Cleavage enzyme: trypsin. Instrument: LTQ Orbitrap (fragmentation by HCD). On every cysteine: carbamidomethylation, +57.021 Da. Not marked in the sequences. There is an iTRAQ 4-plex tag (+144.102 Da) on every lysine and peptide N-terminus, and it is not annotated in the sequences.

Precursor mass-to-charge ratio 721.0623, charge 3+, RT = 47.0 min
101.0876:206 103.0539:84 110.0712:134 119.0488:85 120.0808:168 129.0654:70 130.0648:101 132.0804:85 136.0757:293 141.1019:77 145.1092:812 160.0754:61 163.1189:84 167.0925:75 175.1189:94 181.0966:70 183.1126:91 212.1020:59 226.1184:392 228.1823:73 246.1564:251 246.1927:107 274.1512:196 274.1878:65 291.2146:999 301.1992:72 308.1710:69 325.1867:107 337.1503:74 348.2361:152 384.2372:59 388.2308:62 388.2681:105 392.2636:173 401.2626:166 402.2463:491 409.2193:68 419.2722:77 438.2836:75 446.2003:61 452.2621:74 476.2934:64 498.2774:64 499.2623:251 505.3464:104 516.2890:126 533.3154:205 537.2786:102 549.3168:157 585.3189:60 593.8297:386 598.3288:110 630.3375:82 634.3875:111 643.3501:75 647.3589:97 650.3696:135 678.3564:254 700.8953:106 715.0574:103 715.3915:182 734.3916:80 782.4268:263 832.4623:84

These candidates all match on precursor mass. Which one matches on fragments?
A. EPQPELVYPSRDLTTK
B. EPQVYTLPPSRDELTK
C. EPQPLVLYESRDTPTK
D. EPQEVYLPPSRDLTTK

Candidate B.

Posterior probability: 99%
Identified fragments: 291.2146 y(1), 392.2636 y(2), 505.3464 y(3), 634.3875 y(4), 593.8297 y(9)++, 650.3696 y(10)++, 700.8953 y(11)++, 782.4268 y(12)++, 274.1512 b(1), 499.2623 b(3), 598.3288 b(4), 274.1878 y(1)-NH3, 585.3189 y(9)-NH3++, 246.1564 a(1), 715.0574 precursor-H2O+++, 715.3915 precursor-NH3+++, 325.1867 int PQV, 136.0757 imm Y, 145.1092 whole tag